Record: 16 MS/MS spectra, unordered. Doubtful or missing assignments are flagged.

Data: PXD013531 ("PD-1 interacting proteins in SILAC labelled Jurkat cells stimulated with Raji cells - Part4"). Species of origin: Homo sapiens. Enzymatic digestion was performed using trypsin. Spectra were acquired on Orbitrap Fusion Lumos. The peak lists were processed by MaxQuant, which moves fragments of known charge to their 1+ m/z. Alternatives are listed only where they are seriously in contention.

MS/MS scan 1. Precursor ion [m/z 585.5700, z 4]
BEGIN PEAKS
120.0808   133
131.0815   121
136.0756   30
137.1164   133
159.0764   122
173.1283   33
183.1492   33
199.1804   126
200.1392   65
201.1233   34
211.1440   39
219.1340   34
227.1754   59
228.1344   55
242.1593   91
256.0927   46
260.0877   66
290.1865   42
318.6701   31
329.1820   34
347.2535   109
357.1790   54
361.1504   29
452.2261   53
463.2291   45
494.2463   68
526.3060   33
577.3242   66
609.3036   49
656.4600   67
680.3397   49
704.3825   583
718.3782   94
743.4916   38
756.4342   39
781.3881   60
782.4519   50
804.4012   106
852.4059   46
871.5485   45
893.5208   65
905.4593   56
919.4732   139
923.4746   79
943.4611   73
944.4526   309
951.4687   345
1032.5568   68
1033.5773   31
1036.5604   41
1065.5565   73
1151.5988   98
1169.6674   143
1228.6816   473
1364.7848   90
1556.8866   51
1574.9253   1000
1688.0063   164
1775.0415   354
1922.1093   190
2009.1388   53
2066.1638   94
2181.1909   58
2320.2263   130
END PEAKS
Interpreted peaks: 242.1593 y2 +SK(+8); 494.2463 y4 +HD; 704.3825 y6 +PI; 919.4732 y8 +SQ; 1032.5568 y9 +I; 1228.6816 y11 +PV; 1364.7848 y12 +K(+8); 1574.9253 y14 +PL; 1688.0063 y15 +L; 1775.0415 y16 +S; 1922.1093 y17 +F; 2009.1388 y18 +S; 2066.1638 y19 +G; 1033.5773 y19^2; 2181.1909 y20 +D; 159.0764 b2 +AS; 137.1164 y1-H2O; 256.0927 b3-H2O; 131.0815 a2; 173.1283 int(SL-CO); 183.1492 int(LP-CO); 201.1233 int(SL); 211.1440 int(LP); 260.0877 int(SDG); 329.1820 int(ISQ); 347.2535 int(PLK(+8)); 463.2291 int(PIHD); 656.4600 int(PLK(+8)PVI); 120.0808 imm. F
Putative peptide: ASDGSFSLPLK(+8)PVISQPIHDSK(+8), confident, 99%
Monoisotopic mass: 2338.2504 Da; Explained intensity: 62%; From protein: Nuclear factor NF-kappa-B p100 subunit (NFKB2, Q00653); Species: Homo sapiens; Neutral mass: 2338.251 Da; Residues the ladder does not order: A1-S2, P9-L10, P12-V13, S15-Q16, P17-I18, H19-D20, S21-K22

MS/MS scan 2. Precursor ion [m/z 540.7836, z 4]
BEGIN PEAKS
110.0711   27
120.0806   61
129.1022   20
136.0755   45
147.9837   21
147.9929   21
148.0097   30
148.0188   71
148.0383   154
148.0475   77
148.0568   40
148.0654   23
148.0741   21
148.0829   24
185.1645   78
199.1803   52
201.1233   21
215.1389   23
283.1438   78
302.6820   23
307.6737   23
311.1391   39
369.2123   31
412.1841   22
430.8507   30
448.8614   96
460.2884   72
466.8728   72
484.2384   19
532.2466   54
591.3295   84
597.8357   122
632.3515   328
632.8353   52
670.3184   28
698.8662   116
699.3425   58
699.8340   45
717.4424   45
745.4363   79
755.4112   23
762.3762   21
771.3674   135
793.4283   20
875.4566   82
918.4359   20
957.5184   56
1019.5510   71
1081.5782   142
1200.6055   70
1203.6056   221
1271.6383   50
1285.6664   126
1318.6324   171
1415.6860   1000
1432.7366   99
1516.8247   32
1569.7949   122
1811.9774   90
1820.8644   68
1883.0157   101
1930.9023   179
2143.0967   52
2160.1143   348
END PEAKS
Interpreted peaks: 460.2884 y4; 591.3295 y5 +M; 875.4566 y7 +FH; 1203.6056 y10 +GRD; 1318.6324 y11 +N(deam); 1415.6860 y12 +P; 632.3515 b5; 745.4363 b6 +L; 957.5184 b8 +PN(deam); 1285.6664 b11 +GRD; 1432.7366 b12 +F; 1569.7949 b13 +H; 699.3425 y12-H2O^2; 699.8340 y12-NH3^2; 307.6737 b5-H2O^2; 717.4424 a6; 2160.1143 parent; 201.1233 int(VT); 110.0711 imm. H; 120.0806 imm. F
Putative peptide: FRVTQLPN(deam)GRDFHMSVVR, fairly confident, 90%
Monoisotopic mass: 2159.1058 Da; Explained intensity: 55%; From protein: Programmed cell death protein 1 (PDCD1, Q15116); Species: Homo sapiens; Neutral mass: 2159.105 Da; Residues the ladder does not order: F1-Q5, G9-D11, S15-R18

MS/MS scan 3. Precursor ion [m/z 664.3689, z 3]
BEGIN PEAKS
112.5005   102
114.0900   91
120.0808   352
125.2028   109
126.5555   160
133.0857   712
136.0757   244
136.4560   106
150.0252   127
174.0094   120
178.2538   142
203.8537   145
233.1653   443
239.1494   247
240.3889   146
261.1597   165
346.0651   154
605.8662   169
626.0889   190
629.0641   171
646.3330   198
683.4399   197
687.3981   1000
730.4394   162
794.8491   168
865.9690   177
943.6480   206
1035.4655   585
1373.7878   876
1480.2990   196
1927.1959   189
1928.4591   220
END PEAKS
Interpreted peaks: 1373.7878 y12; 687.3981 y12^2; 865.9690 y15^2 +EDI; 261.1597 b2 +IF; 233.1653 a2; 120.0808 imm. F
Putative peptide: IFEDIPTLEDLAETLK(+8)K(+8), doubtful, 35%; or something unlisted, leaning, 65%
Neutral mass: 1990.085 Da

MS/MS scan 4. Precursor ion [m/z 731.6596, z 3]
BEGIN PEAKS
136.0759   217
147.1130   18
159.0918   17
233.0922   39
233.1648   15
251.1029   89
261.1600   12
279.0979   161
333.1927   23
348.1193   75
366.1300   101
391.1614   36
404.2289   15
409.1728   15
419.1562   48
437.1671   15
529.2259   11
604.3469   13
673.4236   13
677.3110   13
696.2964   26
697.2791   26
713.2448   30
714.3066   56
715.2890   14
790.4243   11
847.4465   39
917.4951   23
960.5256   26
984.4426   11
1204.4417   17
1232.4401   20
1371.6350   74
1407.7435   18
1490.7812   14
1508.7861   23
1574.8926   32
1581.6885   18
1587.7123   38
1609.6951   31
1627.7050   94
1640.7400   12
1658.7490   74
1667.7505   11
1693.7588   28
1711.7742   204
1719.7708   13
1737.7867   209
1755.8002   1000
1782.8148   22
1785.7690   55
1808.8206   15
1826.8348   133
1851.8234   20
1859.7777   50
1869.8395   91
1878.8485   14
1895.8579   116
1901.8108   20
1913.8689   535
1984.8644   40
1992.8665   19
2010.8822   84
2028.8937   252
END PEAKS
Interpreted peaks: 233.0922 a2
Putative peptide: EMPPLRGGDDTSRM(ox)EEVGGSG, doubtful, 25%; or SEEEIEIIEGQ(deam)EESNQSNK, doubtful, 20%; or SEEEIEIIEGQEESN(deam)QSNK, doubtful, 5%; or something unlisted, tentative, 50%
Neutral mass: 2191.957 Da

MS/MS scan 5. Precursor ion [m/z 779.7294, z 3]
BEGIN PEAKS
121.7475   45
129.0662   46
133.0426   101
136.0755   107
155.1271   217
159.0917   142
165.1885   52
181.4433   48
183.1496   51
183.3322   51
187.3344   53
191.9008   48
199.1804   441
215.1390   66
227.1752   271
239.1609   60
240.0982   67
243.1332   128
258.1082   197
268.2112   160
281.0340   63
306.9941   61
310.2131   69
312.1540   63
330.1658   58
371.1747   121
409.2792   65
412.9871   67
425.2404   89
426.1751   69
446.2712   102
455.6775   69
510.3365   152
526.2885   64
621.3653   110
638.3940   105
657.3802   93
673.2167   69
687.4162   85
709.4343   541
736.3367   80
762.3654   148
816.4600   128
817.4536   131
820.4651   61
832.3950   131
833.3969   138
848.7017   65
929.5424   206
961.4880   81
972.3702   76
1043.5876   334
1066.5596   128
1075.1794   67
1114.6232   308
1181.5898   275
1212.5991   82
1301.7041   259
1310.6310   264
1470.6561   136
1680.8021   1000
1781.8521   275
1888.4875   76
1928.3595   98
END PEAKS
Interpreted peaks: 155.1271 y1 +K(+8); 268.2112 y2 +I; 510.3365 y4 +EI; 638.3940 y5 +Q; 709.4343 y6 +A; 1066.5596 y9 +DNQ; 1181.5898 y10 +D; 1310.6310 y11 +E; 1470.6561 y12 +C(cam); 1680.8021 y14 +PL; 1781.8521 y15 +T; 227.1752 b2 +LL; 657.3802 b6; 621.3653 y5-NH3; 820.4651 y7-NH3; 832.3950 y14-NH3^2; 425.2404 b4-H2O; 199.1804 a2; 215.1390 int(LT); 240.0982 int(QE-H2O); 243.1332 int(LE); 258.1082 int(QE); 312.1540 int(LES-H2O); 330.1658 int(LES); 371.1747 int(PLC(cam)); 133.0426 imm. C(cam)
Putative peptide: LLESLTPLC(cam)EDDNQAQEIIK(+8), confident, 99%
Monoisotopic mass: 2336.1661 Da; Explained intensity: 58%; From protein: Inositol 1,4,5-triphosphate receptor associated 2 (IRAG2, Q12912); Species: Homo sapiens; Neutral mass: 2336.166 Da; Residues the ladder does not order: E3-L5, P7-L8, D12-Q14, E17-I18

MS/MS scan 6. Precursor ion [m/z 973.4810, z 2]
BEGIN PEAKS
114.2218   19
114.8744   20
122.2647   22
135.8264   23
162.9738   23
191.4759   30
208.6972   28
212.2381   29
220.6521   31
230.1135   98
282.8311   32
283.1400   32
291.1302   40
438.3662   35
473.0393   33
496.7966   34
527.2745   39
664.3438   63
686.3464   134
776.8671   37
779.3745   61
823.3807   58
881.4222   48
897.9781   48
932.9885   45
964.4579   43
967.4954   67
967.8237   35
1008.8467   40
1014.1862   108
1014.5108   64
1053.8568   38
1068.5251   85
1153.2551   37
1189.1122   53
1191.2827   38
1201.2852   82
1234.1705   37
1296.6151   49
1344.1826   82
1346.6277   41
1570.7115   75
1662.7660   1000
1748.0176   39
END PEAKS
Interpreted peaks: 1068.5251 y10; 1296.6151 y14; 1662.7660 y18; 881.4222 y19^2 +V; 823.3807 y18-NH3^2
Putative peptide: LAVPGPDGGGGTGPWWAAGGR(+10), leaning, 70%; or something unlisted, doubtful, 30%
Neutral mass: 1944.947 Da

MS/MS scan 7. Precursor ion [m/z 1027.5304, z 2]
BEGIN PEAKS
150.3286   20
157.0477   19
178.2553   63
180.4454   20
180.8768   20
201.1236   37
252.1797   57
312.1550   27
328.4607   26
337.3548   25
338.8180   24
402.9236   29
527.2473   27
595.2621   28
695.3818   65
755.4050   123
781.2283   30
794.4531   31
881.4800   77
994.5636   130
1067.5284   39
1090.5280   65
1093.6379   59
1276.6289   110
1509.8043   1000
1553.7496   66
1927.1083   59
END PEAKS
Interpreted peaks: 252.1797 y2 +PK(+8); 695.3818 y6; 794.4531 y7 +V; 881.4800 y8 +S; 994.5636 y9 +L; 1093.6379 y10 +V; 1509.8043 y14; 755.4050 y14^2; 312.1550 b3-H2O; 527.2473 b5-H2O; 201.1236 int(SL)
Putative peptide: ESLSQPGDFVLSVLSDQPK(+8), fairly confident, 90%
Monoisotopic mass: 2053.0459 Da; Explained intensity: 72%; From protein: Tyrosine-protein phosphatase non-receptor type 6 (PTPN6, P29350); Species: Homo sapiens; Neutral mass: 2053.046 Da; Residues the ladder does not order: E1-Q5, P6-F9, L14-Q17, P18-K19

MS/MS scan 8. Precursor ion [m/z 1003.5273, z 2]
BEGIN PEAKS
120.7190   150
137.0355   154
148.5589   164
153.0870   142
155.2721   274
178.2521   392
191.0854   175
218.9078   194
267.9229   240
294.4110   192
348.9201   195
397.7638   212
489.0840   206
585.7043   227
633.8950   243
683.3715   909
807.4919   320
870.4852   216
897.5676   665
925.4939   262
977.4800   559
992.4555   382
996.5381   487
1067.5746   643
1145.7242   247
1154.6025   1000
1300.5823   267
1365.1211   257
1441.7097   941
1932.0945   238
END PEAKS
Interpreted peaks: 683.3715 y7; 925.4939 y9 +EL; 996.5381 y10 +A; 1067.5746 y11 +A; 1154.6025 y12 +S
Putative peptide: FLEFTTLSAAELPGSSAVR(+10), fairly confident, 90%
Monoisotopic mass: 2005.0396 Da; Explained intensity: 31%; From protein: Raftlin (RFTN1, Q14699); Species: Homo sapiens; Neutral mass: 2005.040 Da; Residues the ladder does not order: F1-L7, E11-L12, P13-R19

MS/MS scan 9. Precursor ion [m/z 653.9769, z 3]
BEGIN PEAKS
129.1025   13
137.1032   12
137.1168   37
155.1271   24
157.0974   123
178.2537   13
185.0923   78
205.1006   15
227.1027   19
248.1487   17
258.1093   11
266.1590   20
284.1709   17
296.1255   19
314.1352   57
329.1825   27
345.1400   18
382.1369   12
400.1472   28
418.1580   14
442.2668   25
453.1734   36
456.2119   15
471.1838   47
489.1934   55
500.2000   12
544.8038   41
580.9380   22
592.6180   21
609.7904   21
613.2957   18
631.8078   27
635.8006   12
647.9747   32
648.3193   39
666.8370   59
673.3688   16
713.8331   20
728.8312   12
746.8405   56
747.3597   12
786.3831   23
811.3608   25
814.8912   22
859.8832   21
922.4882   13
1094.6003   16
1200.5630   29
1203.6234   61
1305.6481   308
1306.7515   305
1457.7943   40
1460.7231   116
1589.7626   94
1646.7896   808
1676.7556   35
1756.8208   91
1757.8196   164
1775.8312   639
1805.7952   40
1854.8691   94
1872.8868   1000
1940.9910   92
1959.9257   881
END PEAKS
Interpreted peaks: 155.1271 y1 +K(+8); 284.1709 y2 +E; 922.4882 y8; 544.8038 y9^2 +R(+10); 1203.6234 y10 +D; 666.8370 y11^2 +E; 1460.7231 y12 +Q; 1589.7626 y13 +E; 1646.7896 y14 +G; 1775.8312 y15 +E; 592.6180 y15^3; 1872.8868 y16 +P; 185.0923 b2 +SP; 314.1352 b3 +E; 500.2000 b5 +GE; 1676.7556 b15; 1805.7952 b16 +E; 137.1168 y1-H2O; 266.1590 y2-H2O; 786.3831 y13-H2O^2; 814.8912 y14-H2O^2; 1757.8196 y15-H2O; 1854.8691 y16-H2O; 296.1255 b3-H2O; 157.0974 a2; 647.9747 parent-H2O^3; 1959.9257 parent; 227.1027 int(PE); 258.1093 int(EQ)
Putative peptide: SPEGEQEDR(+10)PGLHAYEK(+8), confident, 99%
Monoisotopic mass: 1958.9089 Da; Explained intensity: 75%; From protein: Lymphocyte-specific protein 1 (LSP1, P33241); Species: Homo sapiens; Neutral mass: 1958.909 Da; Residues the ladder does not order: P10-Y15

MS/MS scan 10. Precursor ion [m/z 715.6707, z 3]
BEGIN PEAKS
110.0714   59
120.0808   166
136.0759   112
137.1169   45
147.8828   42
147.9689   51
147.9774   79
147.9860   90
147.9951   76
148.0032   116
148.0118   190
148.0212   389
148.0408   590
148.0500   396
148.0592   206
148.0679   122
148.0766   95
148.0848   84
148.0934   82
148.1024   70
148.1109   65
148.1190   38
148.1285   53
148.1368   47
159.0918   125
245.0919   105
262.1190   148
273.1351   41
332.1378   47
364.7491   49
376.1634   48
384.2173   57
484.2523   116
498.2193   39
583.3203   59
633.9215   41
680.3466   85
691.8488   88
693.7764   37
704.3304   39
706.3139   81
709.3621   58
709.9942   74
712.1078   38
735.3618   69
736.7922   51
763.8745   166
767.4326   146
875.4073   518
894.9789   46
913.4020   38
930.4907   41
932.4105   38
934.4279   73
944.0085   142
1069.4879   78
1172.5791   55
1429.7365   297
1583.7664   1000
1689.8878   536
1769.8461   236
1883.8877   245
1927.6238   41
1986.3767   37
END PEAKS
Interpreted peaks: 875.4073 y8; 1069.4879 y10 +GH; 691.8488 y13^2 +LSL; 735.3618 y14^2 +S; 763.8745 y15^2 +G; 1583.7664 y16 +G; 1769.8461 y17 +W; 1883.8877 y18 +N; 262.1190 b2 +FN; 376.1634 b3 +N; 498.2193 y9-NH3^2; 245.0919 b2-NH3; 709.9942 parent-NH3^3; 110.0714 imm. H; 120.0808 imm. F; 159.0918 imm. W
Putative peptide: FNNWGGSLSLGHPFGATGC(cam)R(+10), fairly confident, 90%
Monoisotopic mass: 2143.9886 Da; Explained intensity: 37%; From protein: Trifunctional enzyme subunit beta, mitochondrial (HADHB, P55084); Species: Homo sapiens; Neutral mass: 2143.990 Da; Residues the ladder does not order: F1-N2, L8-L10, G11-H12, P13-R20

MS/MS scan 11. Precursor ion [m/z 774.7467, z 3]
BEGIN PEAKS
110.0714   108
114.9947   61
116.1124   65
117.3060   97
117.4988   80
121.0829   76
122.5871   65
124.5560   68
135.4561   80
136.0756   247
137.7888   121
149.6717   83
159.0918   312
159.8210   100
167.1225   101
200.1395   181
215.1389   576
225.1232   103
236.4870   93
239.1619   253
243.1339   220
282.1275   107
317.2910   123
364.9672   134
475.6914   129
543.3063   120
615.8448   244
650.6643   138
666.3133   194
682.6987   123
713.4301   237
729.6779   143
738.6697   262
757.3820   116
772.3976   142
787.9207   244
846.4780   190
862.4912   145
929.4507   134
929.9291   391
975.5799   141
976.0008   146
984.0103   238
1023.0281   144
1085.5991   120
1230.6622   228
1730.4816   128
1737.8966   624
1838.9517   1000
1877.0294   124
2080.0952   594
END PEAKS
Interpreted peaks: 862.4912 y7; 975.5799 y8 +L; 787.9207 y13^2; 1737.8966 y14 +Y; 1838.9517 y15 +T; 984.0103 y16^2 +Q; 2080.0952 y17 +L; 243.1339 b2 +EI; 225.1232 b2-H2O; 772.3976 b13-H2O^2; 215.1389 a2; 110.0714 imm. H; 136.0756 imm. Y
Putative peptide: EILQTYGYEHILTLHNLEK(+8), leaning, 80%; or something unlisted, doubtful, 20%
Neutral mass: 2321.218 Da

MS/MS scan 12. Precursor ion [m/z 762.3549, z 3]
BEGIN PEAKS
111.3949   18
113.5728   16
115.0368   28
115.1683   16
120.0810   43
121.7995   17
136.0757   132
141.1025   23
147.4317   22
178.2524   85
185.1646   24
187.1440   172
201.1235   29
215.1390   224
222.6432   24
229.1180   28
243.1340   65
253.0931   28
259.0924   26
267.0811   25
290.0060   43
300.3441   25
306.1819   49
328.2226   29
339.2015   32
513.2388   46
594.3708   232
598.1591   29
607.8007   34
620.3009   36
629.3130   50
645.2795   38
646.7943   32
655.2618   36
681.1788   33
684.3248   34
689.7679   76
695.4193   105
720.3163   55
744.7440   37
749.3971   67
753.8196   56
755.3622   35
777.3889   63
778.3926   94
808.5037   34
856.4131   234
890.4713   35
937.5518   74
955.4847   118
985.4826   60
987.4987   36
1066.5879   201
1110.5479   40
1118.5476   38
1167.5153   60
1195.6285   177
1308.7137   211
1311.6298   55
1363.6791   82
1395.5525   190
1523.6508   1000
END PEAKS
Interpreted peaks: 513.2388 y4; 755.3622 y6 +EI; 856.4131 y7 +T; 955.4847 y8 +V; 1118.5476 y9 +Y; 749.3971 b8; 1167.5153 b11 +EEC(cam); 136.0757 imm. Y
Putative peptide: VHSPSGALEEC(cam)YVTEIDQDK(+8), fairly confident, 90%
Monoisotopic mass: 2284.0409 Da; Explained intensity: 14%; From protein: Filamin-A (FLNA, P21333); Species: Homo sapiens; Neutral mass: 2284.043 Da; Residues the ladder does not order: V1-L8, E9-C11, E15-I16, D17-K20

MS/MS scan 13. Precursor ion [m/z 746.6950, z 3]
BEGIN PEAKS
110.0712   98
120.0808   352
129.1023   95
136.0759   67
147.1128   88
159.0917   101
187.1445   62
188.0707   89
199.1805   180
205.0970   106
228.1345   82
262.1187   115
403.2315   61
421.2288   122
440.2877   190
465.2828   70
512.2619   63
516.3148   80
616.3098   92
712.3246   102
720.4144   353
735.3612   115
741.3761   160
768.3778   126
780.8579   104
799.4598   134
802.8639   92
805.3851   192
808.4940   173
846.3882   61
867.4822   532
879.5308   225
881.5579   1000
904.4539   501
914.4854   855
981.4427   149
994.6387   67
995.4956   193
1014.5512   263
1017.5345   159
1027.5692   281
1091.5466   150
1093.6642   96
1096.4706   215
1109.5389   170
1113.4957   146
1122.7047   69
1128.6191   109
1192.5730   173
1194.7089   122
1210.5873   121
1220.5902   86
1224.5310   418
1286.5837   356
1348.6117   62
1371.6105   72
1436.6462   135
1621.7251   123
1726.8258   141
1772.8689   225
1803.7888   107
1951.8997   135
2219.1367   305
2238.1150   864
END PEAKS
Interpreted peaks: 421.2288 y3 +HEK(+8); 720.4144 y6 +SLV; 867.4822 y7 +F; 1014.5512 y8 +F; 1726.8258 y14; 228.1345 b2 +LN; 512.2619 b4 +FH; 981.4427 b8; 1096.4706 b9 +D; 1224.5310 b10 +Q; 110.0712 imm. H; 120.0808 imm. F
Putative peptide: LNFHPDQEDQFFSLVHEK(+8), fairly confident, 90%
Monoisotopic mass: 2237.0633 Da; Explained intensity: 23%; From protein: FAST kinase domain-containing protein 4 (TBRG4, Q969Z0); Species: Homo sapiens; Neutral mass: 2237.063 Da; Residues the ladder does not order: L1-N2, F3-H4, P5-E8, S13-V15, H16-K18

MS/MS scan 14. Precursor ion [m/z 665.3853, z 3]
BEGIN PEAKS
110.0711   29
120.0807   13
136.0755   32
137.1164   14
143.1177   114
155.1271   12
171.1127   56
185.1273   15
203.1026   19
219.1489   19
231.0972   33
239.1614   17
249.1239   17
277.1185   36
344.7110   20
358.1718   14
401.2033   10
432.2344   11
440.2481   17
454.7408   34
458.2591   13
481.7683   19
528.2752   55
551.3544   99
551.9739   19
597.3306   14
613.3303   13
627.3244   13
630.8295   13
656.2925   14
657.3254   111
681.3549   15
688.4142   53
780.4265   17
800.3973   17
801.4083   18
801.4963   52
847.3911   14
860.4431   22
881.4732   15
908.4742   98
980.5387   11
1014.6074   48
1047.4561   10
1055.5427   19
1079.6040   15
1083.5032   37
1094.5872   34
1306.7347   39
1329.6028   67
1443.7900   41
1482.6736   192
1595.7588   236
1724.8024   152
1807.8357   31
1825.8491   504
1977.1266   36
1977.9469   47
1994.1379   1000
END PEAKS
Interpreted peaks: 185.1273 y1 +R(+10); 551.3544 y5; 688.4142 y6 +H; 344.7110 y6^2; 801.4963 y7 +L; 1014.6074 y9 +NV; 681.3549 b6; 780.4265 b7 +V; 881.4732 b8 +T; 980.5387 b9 +V; 1094.5872 b10 +N; 597.3306 b11^2 +V; 1306.7347 b12 +L; 1443.7900 b13 +H; 432.2344 b8-H2O^2; 481.7683 b9-H2O^2; 1994.1379 parent; 110.0711 imm. H
Putative peptide: R(+10)LEGTNVTVNVLHPGIVR(+10), fairly confident, 90%
Monoisotopic mass: 1993.1336 Da; Explained intensity: 41%; From protein: Retinol dehydrogenase 14 (RDH14, Q9HBH5); Species: Homo sapiens; Neutral mass: 1993.134 Da; Residues the ladder does not order: R1-N6, P14-V17

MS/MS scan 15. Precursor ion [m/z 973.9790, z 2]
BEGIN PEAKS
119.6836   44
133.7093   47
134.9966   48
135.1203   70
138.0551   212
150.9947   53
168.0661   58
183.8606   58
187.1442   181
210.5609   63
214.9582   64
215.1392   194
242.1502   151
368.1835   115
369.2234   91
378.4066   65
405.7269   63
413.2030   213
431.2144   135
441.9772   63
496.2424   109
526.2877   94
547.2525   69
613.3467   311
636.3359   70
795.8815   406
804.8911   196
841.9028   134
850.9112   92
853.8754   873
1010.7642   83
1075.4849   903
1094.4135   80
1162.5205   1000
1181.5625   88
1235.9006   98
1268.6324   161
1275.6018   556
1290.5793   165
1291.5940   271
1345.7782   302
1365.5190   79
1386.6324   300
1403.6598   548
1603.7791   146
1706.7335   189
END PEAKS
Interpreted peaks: 1075.4849 y8; 1162.5205 y9 +S; 1275.6018 y10 +L; 1403.6598 y11 +Q; 1603.7791 y13 +SI; 215.1392 b2 +TI; 431.2144 b4 +ES; 1386.6324 y11-NH3; 413.2030 b4-H2O; 526.2877 b5-H2O; 187.1442 a2; 242.1502 int(IQ)
Putative peptide: TIESIQLSPEEYEC(cam)LK(+8), fairly confident, 90%
Monoisotopic mass: 1945.9434 Da; Explained intensity: 47%; From protein: Mitochondrial ribonuclease P catalytic subunit (PRORP, O15091); Species: Homo sapiens; Neutral mass: 1945.943 Da; Residues the ladder does not order: T1-I2, P9-K16

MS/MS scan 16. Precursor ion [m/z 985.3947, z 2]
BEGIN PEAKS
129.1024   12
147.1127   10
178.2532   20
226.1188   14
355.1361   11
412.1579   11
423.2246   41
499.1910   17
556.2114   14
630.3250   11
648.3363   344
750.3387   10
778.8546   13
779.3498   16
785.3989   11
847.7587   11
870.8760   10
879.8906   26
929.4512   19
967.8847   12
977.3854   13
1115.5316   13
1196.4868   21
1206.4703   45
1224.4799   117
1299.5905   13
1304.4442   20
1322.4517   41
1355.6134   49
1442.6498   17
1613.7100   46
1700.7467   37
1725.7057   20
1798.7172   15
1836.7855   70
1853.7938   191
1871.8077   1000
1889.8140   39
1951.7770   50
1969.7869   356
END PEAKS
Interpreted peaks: 1725.7057 y15; 1969.7869 parent
Putative peptide: EDEC(cam)FSC(cam)GDAGQLVSC(cam)K(+8), tentative, 55%; or EEGGSSLEEWTDEGDDSK, doubtful, 10%; or something unlisted, doubtful, 35%
The fragments do not clearly separate these candidates.
Neutral mass: 1968.775 Da